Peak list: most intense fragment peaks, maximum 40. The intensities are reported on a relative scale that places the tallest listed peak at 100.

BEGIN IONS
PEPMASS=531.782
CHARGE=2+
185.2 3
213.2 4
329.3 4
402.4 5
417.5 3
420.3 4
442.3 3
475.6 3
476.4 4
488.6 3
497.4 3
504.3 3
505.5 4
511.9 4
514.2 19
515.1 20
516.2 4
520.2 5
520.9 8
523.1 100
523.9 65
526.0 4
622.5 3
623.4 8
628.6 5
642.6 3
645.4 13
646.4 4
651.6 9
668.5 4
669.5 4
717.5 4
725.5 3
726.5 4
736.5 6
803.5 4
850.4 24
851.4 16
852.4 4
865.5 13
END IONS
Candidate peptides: {"VLTSNWTGGK": "60%", "another sequence or form": "40%"}
Observed mass: 1061.549 Da
Ions assigned:
y(8): 850.4
b(2) +VL: 213.2
b(5) +TSN: 515.1
y(6)-NH3: 645.4
b(5)-H2O: 497.4
a(2): 185.2
precursor-H2O 2+: 523.1
b(5) isotope: 516.2
y(6)-NH3 isotope: 646.4
y(8) isotope: 851.4

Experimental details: In terms of species, the sample is from Magallana gigas. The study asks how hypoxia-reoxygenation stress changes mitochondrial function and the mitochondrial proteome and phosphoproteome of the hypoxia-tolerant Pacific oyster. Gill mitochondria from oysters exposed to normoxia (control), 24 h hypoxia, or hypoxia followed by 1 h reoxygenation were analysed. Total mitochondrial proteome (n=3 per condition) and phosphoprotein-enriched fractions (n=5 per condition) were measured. Recorded for this sample: material: gill mitochondria; extract: phosphoprotein-enriched mitochondrial proteins. The digesting enzyme was trypsin. Expect fragment mass errors of up to 0.5 m/z.